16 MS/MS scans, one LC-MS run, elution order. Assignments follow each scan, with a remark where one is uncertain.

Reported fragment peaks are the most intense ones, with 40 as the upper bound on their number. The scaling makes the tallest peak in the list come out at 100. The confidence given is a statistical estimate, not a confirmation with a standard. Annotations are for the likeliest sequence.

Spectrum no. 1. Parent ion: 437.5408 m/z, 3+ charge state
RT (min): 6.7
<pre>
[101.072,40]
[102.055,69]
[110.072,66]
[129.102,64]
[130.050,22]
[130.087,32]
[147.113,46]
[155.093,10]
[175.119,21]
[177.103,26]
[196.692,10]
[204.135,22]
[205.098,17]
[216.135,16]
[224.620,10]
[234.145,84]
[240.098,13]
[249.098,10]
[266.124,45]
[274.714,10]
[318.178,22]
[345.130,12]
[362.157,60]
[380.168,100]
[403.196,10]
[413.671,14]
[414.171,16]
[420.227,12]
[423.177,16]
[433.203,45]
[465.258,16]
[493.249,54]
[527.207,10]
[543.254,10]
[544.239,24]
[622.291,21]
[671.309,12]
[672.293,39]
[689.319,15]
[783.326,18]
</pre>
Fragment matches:
y1 +K: 147.113
y2 +G: 204.135
y3 +N: 318.178
y4 +D: 433.203
y6 +QQ: 689.319
b2 +HQ: 266.124
b3 +N: 380.168
b4 +L: 493.249
b5 +E: 622.291
y1-H2O: 129.102
y1-NH3: 130.087
y5-H2O: 543.254
y5-NH3: 544.239
y6-H2O: 671.309
y6-NH3: 672.293
b2-NH3: 249.098
b3-H2O: 362.157
a4: 465.258
immonium Q: 101.072
immonium E: 102.055
immonium H: 110.072
Sequences that fit:
  HQNLEQQDNGK (99%)

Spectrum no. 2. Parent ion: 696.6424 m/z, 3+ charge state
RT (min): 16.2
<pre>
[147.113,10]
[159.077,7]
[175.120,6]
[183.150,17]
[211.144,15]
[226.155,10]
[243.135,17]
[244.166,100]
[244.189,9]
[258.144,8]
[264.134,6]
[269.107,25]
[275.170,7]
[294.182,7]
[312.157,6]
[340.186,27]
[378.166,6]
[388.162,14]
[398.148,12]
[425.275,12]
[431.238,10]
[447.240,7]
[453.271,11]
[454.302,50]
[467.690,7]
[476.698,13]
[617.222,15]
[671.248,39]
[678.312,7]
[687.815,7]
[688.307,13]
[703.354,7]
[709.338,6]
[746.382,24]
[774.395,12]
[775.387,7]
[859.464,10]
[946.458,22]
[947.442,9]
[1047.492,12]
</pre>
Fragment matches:
y1 +K: 147.113
y2 +F: 294.182
y3 +H: 431.238
y6 +SAN: 703.354
y7 +A: 774.395
y10 +TGD: 1047.492
y14²⁺: 709.338
b2 +MH: 269.107
b3 +E: 398.148
b6 +SGE: 671.248
b9-H2O²⁺: 476.698
Sequences that fit:
  MHESGEPTTATGDASANHFK (90%)

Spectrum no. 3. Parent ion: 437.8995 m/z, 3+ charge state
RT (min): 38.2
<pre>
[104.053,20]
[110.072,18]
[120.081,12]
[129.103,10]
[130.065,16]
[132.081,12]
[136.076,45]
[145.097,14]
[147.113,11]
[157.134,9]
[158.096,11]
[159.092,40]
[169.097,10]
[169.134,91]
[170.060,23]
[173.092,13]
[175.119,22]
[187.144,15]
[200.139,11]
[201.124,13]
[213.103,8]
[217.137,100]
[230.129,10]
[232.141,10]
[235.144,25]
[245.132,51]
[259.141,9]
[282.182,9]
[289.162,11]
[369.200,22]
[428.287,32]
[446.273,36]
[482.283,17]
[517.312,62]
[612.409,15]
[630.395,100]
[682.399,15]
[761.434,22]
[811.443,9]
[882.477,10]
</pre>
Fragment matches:
y1 +R: 175.119
y2 +G: 232.141
y3 +H: 369.200
y4 +I: 482.283
y6 +SL: 682.399
y7 +E: 811.443
y8 +A: 882.477
a2: 230.129
immonium H: 110.072
immonium W: 159.092
Sequences that fit:
  WATAAESLIHGR (99%)
Looks chimeric with: LMLAGITR (2+), giving b2 245.132, y4 446.273, y5 517.312, y6 630.395, y7 761.434

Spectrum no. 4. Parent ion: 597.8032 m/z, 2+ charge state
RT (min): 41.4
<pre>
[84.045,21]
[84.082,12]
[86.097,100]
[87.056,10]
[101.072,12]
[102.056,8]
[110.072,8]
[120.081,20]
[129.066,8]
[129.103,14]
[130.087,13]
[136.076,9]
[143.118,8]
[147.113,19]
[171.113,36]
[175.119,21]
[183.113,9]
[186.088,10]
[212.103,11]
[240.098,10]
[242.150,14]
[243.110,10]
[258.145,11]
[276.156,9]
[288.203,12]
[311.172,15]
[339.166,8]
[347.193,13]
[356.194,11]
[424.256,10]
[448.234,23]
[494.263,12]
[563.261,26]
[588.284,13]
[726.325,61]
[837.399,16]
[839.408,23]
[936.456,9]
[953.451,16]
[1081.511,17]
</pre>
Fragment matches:
y1 +R: 175.119
y2 +I: 288.203
y3 +C(cam): 448.234
y4 +D: 563.261
y5 +Y: 726.325
y6 +L: 839.408
y7 +N: 953.451
y9 +GA: 1081.511
b2 +LG: 171.113
b3 +A: 242.150
b4 +N: 356.194
b4-NH3: 339.166
a2: 143.118
internal-GA-CO: 101.072
internal-GA: 129.066
internal-AN: 186.088
internal-GAN: 243.110
immonium L/I: 86.097
immonium N: 87.056
immonium Y: 136.076
Sequences that fit:
  LGANLYDC(cam)IR (99%)

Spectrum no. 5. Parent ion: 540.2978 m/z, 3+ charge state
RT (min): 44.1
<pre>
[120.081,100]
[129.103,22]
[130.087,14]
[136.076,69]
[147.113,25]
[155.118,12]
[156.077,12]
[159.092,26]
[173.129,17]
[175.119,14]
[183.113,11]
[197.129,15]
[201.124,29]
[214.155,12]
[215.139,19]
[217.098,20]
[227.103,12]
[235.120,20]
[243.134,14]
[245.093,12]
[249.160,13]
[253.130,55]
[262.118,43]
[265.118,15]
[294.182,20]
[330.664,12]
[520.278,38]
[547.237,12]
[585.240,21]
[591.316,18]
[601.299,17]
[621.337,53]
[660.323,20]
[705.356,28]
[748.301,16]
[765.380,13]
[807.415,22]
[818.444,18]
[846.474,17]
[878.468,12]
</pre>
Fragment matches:
y1 +K: 147.113
y7: 846.474
b5: 547.237
b6 +L: 660.323
b6²⁺: 330.664
y1-H2O: 129.103
y1-NH3: 130.087
b5-H2O²⁺: 265.118
Sequences that fit:
  GHHSQLLEINMVLK (90%)

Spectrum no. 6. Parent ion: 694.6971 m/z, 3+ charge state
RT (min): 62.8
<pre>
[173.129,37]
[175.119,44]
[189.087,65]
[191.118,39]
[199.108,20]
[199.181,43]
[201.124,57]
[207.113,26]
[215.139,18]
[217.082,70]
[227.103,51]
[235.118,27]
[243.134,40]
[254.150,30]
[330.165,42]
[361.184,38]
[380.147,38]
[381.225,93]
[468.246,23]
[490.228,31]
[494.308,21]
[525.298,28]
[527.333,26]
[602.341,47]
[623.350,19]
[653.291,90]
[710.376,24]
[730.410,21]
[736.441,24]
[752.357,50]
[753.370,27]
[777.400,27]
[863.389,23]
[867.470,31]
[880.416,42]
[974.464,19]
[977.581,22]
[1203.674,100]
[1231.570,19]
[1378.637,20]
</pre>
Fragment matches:
y3 +PHK: 381.225
y3²⁺: 191.118
y4 +I: 494.308
y5 +E: 623.350
y6 +L: 736.441
y8 +LQ: 977.581
y10 +PE: 1203.674
y10²⁺: 602.341
b2 +SE: 217.082
b3 +Y: 380.147
a2: 189.087
internal-SIE: 330.165
internal-PELQ: 468.246
internal-PELQLE: 710.376
Sequences that fit:
  SEYASIEVPELQLEIPHK (90%)

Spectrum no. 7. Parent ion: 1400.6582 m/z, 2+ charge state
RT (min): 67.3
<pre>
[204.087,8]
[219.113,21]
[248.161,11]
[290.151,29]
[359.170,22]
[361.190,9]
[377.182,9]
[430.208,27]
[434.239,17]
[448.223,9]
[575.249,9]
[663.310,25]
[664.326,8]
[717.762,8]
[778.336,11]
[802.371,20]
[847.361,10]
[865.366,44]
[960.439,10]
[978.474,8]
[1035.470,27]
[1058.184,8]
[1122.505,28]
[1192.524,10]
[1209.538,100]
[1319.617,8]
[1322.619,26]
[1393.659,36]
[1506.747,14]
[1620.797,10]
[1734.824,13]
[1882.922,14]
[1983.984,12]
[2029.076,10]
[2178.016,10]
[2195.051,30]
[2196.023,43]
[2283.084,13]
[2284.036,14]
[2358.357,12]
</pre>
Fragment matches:
y2 +TK: 248.161
y3 +W: 434.239
y5 +ND: 663.310
y6 +D: 778.336
y7 +S: 865.366
y9 +GI: 1035.470
y10 +S: 1122.505
y11 +S: 1209.538
y12 +I: 1322.619
y13 +A: 1393.659
y14 +L: 1506.747
y15 +N: 1620.797
y16 +N: 1734.824
y20: 2195.051
b2 +AF: 219.113
b3 +A: 290.151
b4 +A: 361.190
b5 +S: 448.223
y7-H2O: 847.361
y8-H2O: 960.439
y11-NH3: 1192.524
y20-NH3: 2178.016
b5-H2O: 430.208
internal-FAAS: 377.182
internal-PDTFN: 575.249
Sequences that fit:
  AFAASASPDTFNNLAISSGISDNDWTK (99%)

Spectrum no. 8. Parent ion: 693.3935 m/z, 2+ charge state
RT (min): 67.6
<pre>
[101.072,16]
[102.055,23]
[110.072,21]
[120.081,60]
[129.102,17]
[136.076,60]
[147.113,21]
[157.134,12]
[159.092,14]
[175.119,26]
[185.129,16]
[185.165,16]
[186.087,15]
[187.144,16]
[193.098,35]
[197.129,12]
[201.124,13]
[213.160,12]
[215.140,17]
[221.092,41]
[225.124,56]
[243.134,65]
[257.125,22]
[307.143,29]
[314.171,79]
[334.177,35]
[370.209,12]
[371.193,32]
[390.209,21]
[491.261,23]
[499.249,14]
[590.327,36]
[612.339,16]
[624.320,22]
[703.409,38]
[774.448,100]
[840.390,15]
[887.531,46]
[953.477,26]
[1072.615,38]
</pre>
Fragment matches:
y1 +R: 175.119
y4 +GAS: 390.209
y5 +T: 491.261
y6 +V: 590.327
y7 +I: 703.409
y8 +A: 774.448
y9 +I: 887.531
y11 +GQ: 1072.615
b2 +(ac)-SL: 243.134
b3 +A: 314.171
b4 +G: 371.193
b5 +Q: 499.249
b6 +I: 612.339
b2-H2O: 225.124
a1: 102.055
a2: 215.140
internal-LA-CO: 157.134
internal-LA: 185.129
internal-IV-CO: 185.165
internal-GQ: 186.087
internal-VT: 201.124
internal-IV: 213.160
internal-AGQ: 257.125
internal-LAGQ: 370.209
immonium Q: 101.072
Sequences that fit:
  (ac)-SLAGQIAIVTGASR (99%)

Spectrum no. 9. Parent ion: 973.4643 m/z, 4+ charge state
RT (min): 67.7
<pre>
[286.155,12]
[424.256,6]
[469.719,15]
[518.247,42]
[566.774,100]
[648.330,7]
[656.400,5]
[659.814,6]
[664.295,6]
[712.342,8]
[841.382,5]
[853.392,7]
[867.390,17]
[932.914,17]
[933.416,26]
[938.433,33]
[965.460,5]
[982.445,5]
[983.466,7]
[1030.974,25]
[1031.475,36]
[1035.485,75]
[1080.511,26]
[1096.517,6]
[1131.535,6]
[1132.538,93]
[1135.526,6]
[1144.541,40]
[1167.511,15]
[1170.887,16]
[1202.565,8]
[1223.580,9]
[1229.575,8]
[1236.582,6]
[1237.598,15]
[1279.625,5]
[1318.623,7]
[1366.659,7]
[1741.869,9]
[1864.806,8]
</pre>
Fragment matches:
y6: 712.342
y7 +E: 841.382
y8 +P: 938.433
y8²⁺: 469.719
y9 +P: 1035.485
y9²⁺: 518.247
y10 +P: 1132.538
y10²⁺: 566.774
y11 +W: 1318.623
y11²⁺: 659.814
y15: 1741.869
y32³⁺: 1202.565
b2 +VW: 286.155
internal-PVVQ: 424.256
internal-PPPENE: 664.295
Sequences that fit:
  VWPPPENESTLSDFGPQHMPVVQWPPPEAEAHER (60%)

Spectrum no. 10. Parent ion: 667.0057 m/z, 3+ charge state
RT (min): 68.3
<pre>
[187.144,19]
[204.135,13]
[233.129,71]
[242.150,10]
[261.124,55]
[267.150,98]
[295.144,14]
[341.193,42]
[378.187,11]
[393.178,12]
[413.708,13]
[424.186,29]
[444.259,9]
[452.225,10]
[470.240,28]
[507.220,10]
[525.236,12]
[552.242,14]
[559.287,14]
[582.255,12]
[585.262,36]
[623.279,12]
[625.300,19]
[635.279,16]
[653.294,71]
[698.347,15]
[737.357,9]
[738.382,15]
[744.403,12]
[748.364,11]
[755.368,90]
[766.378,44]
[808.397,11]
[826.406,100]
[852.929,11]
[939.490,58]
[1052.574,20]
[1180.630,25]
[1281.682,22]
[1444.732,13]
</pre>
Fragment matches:
y2 +GK: 204.135
y3 +H: 341.193
y4 +E: 470.240
y5 +D: 585.262
y6 +I: 698.347
y7 +G: 755.368
y7²⁺: 378.187
y8 +A: 826.406
y8²⁺: 413.708
y9 +L: 939.490
y10 +I: 1052.574
y12 +GA: 1180.630
y13 +T: 1281.682
y14 +Y: 1444.732
y16²⁺ +PY: 852.929
b2 +FF: 295.144
y4-H2O: 452.225
y7-H2O: 737.357
y8-H2O: 808.397
a2: 267.150
internal-PY-CO: 233.129
internal-GAI: 242.150
internal-PY: 261.124
internal-YTGA: 393.178
internal-PYY: 424.186
internal-PYYT: 525.236
internal-PYYTG: 582.255
internal-PYYTGA: 653.294
Sequences that fit:
  FFPYYTGAILAGIDEHGK (99%)

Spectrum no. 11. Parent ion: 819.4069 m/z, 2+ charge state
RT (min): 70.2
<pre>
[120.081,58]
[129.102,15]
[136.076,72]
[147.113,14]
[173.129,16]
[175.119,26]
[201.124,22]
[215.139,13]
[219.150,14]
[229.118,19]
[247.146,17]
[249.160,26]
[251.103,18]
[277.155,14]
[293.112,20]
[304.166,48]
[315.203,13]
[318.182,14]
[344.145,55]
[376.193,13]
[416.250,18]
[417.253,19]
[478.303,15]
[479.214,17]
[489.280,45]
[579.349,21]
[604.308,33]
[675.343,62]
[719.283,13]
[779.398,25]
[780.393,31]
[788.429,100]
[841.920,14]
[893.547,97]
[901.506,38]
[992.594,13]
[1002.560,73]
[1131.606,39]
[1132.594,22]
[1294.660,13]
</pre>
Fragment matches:
y1 +R: 175.119
y3 +NS: 376.193
y4 +L: 489.280
y5 +D: 604.308
y6 +A: 675.343
y7 +L: 788.429
y8 +I: 901.506
y9 +T: 1002.560
y10 +E: 1131.606
y11 +Y: 1294.660
b2 +LD: 229.118
b3 +D: 344.145
b6-H2O: 719.283
a2: 201.124
internal-TI: 215.139
internal-YE: 293.112
immonium Y: 136.076
Sequences that fit:
  LDDYETILADLNSR (99%)

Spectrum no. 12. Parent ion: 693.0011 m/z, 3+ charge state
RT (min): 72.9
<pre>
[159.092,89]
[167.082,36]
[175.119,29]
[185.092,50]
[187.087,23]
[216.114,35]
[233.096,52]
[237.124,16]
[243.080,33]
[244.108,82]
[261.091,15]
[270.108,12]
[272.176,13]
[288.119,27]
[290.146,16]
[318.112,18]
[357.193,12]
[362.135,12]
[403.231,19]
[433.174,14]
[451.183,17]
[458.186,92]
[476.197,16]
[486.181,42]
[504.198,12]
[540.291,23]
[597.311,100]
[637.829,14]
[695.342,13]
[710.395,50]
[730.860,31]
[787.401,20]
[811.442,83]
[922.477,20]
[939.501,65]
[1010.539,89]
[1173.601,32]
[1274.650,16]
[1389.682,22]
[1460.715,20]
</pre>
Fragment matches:
y1 +R: 175.119
y2 +D: 290.146
y3 +L: 403.231
y4 +H: 540.291
y5 +G: 597.311
y6 +I: 710.395
y7 +T: 811.442
y8 +Q: 939.501
y9 +A: 1010.539
y10 +Y: 1173.601
y11 +T: 1274.650
y11²⁺: 637.829
y12 +D: 1389.682
y12²⁺: 695.342
y13 +A: 1460.715
y13²⁺: 730.860
y14²⁺ +I: 787.401
b2 +EM: 261.091
b3 +G: 318.112
y8-NH3: 922.477
b2-H2O: 243.080
b4-H2O: 486.181
a2: 233.096
internal-GW-CO: 216.114
internal-GW: 244.108
internal-ADT-H2O: 270.108
internal-ADT: 288.119
internal-GWI: 357.193
internal-ADTY: 451.183
immonium W: 159.092
Sequences that fit:
  EMGWIADTYAQTIGHLDR (99%)

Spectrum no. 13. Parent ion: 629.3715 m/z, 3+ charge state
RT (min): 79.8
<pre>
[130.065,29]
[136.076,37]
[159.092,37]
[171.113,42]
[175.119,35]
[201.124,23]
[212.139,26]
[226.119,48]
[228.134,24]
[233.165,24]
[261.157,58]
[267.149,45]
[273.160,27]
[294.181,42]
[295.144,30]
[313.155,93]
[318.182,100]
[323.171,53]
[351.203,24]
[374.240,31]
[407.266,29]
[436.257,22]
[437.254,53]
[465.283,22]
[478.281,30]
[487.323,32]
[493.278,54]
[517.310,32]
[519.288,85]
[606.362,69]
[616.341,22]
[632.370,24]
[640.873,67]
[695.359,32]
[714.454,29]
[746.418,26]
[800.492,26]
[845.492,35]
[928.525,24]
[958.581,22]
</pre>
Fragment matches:
y2 +NK: 261.157
y3 +L: 374.240
y4 +L: 487.323
y6 +QV: 714.454
y7 +M: 845.492
y8 +L: 958.581
y11²⁺ +PPQ: 640.873
b6: 493.278
b7 +I: 606.362
b10 +PPQ: 928.525
y11-NH3²⁺: 632.370
a6: 465.283
internal-AGP: 226.119
internal-PPV: 294.181
internal-PPQ: 323.171
internal-GPPV: 351.203
internal-PPVI: 407.266
internal-IPPQ: 436.257
internal-PPQLMQ: 695.359
Sequences that fit:
  AAGPPVIPPQLMQVLLNK (90%)

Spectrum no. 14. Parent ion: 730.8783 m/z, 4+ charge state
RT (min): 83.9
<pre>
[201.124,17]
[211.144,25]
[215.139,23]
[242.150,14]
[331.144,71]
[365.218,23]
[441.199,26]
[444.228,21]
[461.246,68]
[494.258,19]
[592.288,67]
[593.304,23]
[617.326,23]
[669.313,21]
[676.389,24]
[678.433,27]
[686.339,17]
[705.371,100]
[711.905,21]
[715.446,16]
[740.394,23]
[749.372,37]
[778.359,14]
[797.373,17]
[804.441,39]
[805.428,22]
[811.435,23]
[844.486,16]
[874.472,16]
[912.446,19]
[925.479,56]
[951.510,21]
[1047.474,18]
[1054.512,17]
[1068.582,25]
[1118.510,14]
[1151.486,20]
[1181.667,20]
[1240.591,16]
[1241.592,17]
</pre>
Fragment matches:
y6: 715.446
y7 +E: 844.486
y9 +SH: 1068.582
y10 +L: 1181.667
y12²⁺ +GL: 676.389
y13²⁺ +A: 711.905
b7: 749.372
b8 +Y: 912.446
b10 +AA: 1054.512
b11 +W: 1240.591
y16-NH3²⁺: 925.479
internal-AGL: 242.150
b11 iso1: 1241.592
Sequences that fit:
  GHAC(cam)PILYAAWEEAGLLSHEQVLSLR (90%)

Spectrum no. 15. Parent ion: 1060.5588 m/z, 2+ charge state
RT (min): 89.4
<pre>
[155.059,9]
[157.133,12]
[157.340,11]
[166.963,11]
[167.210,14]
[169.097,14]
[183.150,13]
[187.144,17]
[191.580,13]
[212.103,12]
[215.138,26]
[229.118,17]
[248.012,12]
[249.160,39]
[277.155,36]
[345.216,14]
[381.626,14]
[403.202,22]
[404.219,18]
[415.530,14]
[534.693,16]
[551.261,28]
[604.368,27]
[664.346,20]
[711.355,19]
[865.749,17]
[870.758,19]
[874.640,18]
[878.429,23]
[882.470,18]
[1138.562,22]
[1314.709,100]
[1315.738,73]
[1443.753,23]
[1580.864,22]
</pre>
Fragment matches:
y6: 604.368
y12: 1314.709
y13 +E: 1443.753
b2 +YL: 277.155
a2: 249.160
internal-PEEELL: 711.355
Sequences that fit:
  YLADTLEPEEELLAVISSK (60%)

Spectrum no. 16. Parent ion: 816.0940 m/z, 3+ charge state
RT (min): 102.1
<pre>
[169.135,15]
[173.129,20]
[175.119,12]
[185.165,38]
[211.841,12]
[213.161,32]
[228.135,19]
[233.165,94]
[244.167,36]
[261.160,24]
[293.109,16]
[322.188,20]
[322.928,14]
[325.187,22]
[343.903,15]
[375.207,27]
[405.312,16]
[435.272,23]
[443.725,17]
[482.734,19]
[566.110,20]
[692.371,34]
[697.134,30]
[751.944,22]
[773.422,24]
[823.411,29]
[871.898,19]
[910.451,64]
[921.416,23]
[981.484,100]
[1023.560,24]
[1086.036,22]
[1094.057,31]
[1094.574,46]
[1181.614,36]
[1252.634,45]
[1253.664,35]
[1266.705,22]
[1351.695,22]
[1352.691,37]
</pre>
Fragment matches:
y1 +R: 175.119
y2 +F: 322.188
y3 +I: 435.272
y5 +EQ: 692.371
y6 +M: 823.411
y7 +S: 910.451
y8 +A: 981.484
y9 +L: 1094.574
y10 +S: 1181.614
y11 +A: 1252.634
y12 +V: 1351.695
b2 +FL: 261.160
b3 +N: 375.207
b13: 1352.691
b9-H2O²⁺: 482.734
a2: 233.165
internal-LV-CO: 185.165
internal-LV: 213.161
internal-LN: 228.135
Sequences that fit:
  FLNGADLNHLVASLASMEQIFR (99%)

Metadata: The protease here was trypsin. MS/MS fragmentation: HCD.